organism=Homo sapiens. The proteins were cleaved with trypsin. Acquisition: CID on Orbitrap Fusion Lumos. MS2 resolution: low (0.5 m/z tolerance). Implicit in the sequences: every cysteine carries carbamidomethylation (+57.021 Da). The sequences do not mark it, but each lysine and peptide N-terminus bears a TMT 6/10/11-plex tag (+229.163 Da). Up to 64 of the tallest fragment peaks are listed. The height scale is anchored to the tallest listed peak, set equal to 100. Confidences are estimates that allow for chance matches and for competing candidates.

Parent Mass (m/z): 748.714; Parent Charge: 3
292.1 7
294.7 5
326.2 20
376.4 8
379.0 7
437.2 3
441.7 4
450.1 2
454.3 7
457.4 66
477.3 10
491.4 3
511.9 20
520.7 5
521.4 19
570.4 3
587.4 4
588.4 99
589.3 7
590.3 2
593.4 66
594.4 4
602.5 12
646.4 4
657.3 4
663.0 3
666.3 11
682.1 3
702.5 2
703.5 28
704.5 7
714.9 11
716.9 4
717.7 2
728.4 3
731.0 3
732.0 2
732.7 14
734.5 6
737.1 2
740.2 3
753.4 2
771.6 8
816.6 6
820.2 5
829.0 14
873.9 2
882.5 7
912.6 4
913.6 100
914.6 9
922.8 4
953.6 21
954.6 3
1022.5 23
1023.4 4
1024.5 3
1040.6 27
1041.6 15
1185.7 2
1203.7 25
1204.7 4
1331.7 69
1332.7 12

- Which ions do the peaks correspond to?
  376.4  y1+
491.4  y2+
588.4  y3+
294.7  y3++
703.5  y4+
816.6  y5+
913.6  y6+
457.4  y6++
646.4  y9++
682.1  y10++
753.4  b4+
882.5  b5+
953.6  b6+
477.3  b6++
1040.6  b7+
1203.7  b8+
602.5  b8++
1331.7  b9+
666.3  b9++
714.9  b10++
771.6  b11++
829.0  b12++
570.4  y3-H2O+
1022.5  b7-H2O+
511.9  b7-H2O++
1185.7  b8-H2O+
593.4  b8-H2O++
589.3  y3+ isotope
704.5  y4+ isotope
914.6  y6+ isotope
954.6  b6+ isotope
1023.4  b7-H2O+ isotope
1332.7  b9+ isotope

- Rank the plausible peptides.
  ISCYEASYQPLDPDK
Estimated probability: 99%
Not ruled out: none

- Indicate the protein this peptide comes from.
  6-phosphofructo-2-kinase/fructose-2,6-bisphosphatase 3 (PFKFB3, Q16875), residues 191 to 205.

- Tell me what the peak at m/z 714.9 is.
  The ion observed at m/z 714.9 is b10++. It represents the first 10 residues (ISCYEASYQP), charge 2+.

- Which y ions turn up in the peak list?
  y1, y2, y3, y4, y5, y6, y9 and y10.

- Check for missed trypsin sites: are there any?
  There are none.